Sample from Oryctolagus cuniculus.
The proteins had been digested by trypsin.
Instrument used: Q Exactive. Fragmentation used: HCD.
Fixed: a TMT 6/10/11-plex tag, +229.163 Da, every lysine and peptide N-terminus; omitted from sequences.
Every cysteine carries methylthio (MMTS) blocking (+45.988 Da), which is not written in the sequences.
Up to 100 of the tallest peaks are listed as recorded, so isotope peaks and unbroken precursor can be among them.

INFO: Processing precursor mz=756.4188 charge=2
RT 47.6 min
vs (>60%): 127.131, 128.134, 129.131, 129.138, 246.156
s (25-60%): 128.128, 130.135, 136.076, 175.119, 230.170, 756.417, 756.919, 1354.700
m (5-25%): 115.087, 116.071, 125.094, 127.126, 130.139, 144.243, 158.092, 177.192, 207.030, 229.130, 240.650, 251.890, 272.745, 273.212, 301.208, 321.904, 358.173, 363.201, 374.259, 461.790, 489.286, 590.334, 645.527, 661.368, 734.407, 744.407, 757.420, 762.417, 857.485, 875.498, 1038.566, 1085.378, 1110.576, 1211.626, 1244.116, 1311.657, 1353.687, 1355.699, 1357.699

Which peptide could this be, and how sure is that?
ATSTATLYVEAR
How sure: 0.99

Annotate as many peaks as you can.
127.126 is reporter, 127.131 is reporter, 128.128 is reporter, 128.134 is reporter, 129.131 is reporter, 129.138 is reporter, 130.135 is reporter, 130.139 is reporter, 136.076 is imm. Y, 158.092 is y1-NH3, 175.119 is y1, 229.130 is y2-NH3, 230.170 is tag ion, 246.156 is y2, 273.212 is a1, 301.208 is b1, 358.173 is y3-NH3, 374.259 is a2, 489.286 is b3, 590.334 is b4, 661.368 is b5, 744.407 is b6-H2O, 756.417 is p 2+, 756.919 is p 2+ 13C, 757.420 is p 2+ 13C2, 762.417 is b6, 857.485 is b7-H2O, 875.498 is b7, 1038.566 is b8, 1110.576 is y10, 1211.626 is y11

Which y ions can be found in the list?
y1, y2, y10 and y11.

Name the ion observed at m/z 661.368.
Peak at m/z 661.368, assigned b5: the first 5 residues (ATSTA), charge 1+.